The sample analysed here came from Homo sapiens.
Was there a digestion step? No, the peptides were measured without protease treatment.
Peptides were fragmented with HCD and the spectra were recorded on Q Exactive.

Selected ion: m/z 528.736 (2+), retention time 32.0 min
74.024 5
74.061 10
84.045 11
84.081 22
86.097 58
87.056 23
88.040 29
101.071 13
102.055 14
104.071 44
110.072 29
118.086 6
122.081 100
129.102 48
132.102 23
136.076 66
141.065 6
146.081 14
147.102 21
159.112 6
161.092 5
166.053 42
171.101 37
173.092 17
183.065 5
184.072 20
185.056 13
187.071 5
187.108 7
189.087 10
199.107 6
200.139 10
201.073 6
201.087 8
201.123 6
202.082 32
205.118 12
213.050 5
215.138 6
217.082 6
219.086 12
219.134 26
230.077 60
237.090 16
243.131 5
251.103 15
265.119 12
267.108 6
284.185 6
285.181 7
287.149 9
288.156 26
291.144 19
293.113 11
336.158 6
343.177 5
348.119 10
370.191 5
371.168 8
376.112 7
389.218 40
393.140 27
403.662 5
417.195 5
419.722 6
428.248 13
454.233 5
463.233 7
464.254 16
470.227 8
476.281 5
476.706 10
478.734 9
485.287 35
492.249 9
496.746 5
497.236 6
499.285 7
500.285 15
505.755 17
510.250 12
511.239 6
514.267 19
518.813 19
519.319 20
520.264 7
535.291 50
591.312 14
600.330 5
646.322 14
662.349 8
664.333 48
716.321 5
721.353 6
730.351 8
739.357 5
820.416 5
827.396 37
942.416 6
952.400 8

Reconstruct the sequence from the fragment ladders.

Precursor m/z = 528.736, charge = 2+, neutral mass = 1055.457 Da.

Series: y; read from: C-terminus; start: water plus a proton (19.018):
y1 166.053: +147.035 = M(+15.99)
y2 237.090: +71.037 = A
y3 336.158: +99.068 = V
y4 464.254: +128.096 = K
y5 535.291: +71.037 = A
y6 664.333: +129.042 = E
y7 827.396: +163.063 = Y
y8 942.416: +115.020 = D
From the last y ion to the intact peptide (MH+): 114.05 = N

In the b series, reading runs from the N-terminus and begins at a proton (1.007):
b2 230.077: +229.070 = maybe D + N; order not shown
b3 393.140: +163.063 = Y

With a calculated mass of 1055.459 Da, NDYEAKVAM[+15.9949] is the matched peptide.

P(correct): 0.99
What each peak is: 84.05 Imm-E-H2O, 84.08 Imm-K-NH3, 87.06 a1, 88.04 Imm-D, 102.06 Imm-E, 136.08 Imm-Y, 166.05 y1, 173.09 y2-CH4SO, 202.08 a2, 213.05 b2-NH3, 230.08 b2, 237.09 y2, 336.16 y3, 376.11 b3-NH3, 393.14 b3, 428.25 EAKV internal, 464.25 y4, 535.29 y5, 646.32 y6-H2O, 664.33 y6, 827.40 y7, 942.42 y8